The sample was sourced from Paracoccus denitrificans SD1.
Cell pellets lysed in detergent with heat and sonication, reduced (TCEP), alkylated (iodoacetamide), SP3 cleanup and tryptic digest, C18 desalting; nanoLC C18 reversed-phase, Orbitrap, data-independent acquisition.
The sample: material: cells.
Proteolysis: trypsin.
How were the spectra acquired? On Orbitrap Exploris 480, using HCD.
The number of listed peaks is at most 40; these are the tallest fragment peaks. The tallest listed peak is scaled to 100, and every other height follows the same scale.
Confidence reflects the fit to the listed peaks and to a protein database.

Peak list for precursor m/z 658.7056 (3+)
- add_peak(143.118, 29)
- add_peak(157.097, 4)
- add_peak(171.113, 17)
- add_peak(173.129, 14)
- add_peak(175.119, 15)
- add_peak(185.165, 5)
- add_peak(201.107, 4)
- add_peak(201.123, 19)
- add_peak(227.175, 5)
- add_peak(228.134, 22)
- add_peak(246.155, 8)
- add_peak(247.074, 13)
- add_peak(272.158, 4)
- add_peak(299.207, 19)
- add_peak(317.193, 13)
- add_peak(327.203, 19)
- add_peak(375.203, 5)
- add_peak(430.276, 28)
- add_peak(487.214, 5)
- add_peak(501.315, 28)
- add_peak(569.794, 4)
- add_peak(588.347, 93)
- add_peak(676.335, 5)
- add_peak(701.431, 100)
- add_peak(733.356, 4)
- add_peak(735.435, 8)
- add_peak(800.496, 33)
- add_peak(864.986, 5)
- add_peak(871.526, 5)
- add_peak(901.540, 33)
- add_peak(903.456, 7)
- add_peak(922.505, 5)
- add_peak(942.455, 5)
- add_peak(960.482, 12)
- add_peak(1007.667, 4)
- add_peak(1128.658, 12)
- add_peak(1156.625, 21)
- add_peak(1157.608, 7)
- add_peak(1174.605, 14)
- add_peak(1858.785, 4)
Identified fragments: 701.431 [y7], 588.347 [y6], 800.496 [y8], 901.540 [y9], 143.118 [a2], 501.315 [y5], 430.276 [y4], 228.134 [b3], 327.203 [b4], 299.207 [a4], 201.123 [TV internal], 171.113 [b2], 175.119 [y1], 1174.605 [b13], 173.129 [TV-CO internal], 317.193 [y3], 960.482 [b11], 246.155 [y2], 903.456 [b10], 864.986 [y18-H2O²⁺], 676.335 [b7], 733.356 [b8], 157.097 [VG internal], 272.158 [GLT internal]
First choice: AVGVFDSGLGGLTVLSAIAAR
Reliability: 99%
Molecular formula: C88H148N24O27; Explained intensity: 83%; Bonds covered: 16 of 20; Organism: Paracoccus denitrificans; Order not fixed by the main ion series: A1-V2, F5-S7, L9-G10